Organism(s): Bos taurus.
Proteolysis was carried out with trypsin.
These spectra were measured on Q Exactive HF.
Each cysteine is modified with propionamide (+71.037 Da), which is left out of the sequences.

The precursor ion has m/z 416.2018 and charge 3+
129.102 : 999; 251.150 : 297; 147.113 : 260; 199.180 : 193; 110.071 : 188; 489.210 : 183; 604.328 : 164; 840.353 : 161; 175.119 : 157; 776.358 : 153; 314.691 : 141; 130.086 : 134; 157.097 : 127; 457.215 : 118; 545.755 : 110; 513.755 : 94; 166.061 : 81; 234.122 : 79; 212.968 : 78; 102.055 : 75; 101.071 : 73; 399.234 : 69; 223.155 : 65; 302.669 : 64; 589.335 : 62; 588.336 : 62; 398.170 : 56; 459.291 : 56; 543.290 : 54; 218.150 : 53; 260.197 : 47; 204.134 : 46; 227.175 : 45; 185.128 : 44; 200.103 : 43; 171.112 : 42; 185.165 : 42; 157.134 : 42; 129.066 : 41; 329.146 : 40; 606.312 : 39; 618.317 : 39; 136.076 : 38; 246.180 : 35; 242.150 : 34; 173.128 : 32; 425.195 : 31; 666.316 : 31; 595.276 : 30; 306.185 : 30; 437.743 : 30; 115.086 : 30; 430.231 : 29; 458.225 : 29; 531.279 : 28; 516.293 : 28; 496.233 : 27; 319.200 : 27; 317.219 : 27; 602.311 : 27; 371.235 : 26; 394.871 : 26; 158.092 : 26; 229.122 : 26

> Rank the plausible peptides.
#1 GVLHCAM[Oxidation]ETAK, almost certain, 99%

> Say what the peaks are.
a2 = 129.102, internal LH = 251.150, y1 = 147.113, imm. H = 110.071, y8^2+ = 489.210, y7 = 840.353, y7-CH4SO = 776.358, y1-NH3 = 130.086, b2 = 157.097, y8-CH4SO^2+ = 457.215, y9^2+ = 545.755, y9-CH4SO^2+ = 513.755, imm. E = 102.055, internal LH-CO = 223.155, y2 = 218.150, internal LHC = 425.195, y6 = 666.316, y5 = 595.276, y4-H2O = 430.231, y5-CH4SO = 531.279, internal LHCA = 496.233, y3 = 319.200, y6-CH4SO = 602.311, prec-CH4SO^3+ = 394.871

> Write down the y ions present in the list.
y1, y2, y3, y5, y6, y7, y8 and y9.

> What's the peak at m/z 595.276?
The peak at m/z 595.276 is assigned to y5, which represents the last 5 residues (METAK), charge 1+.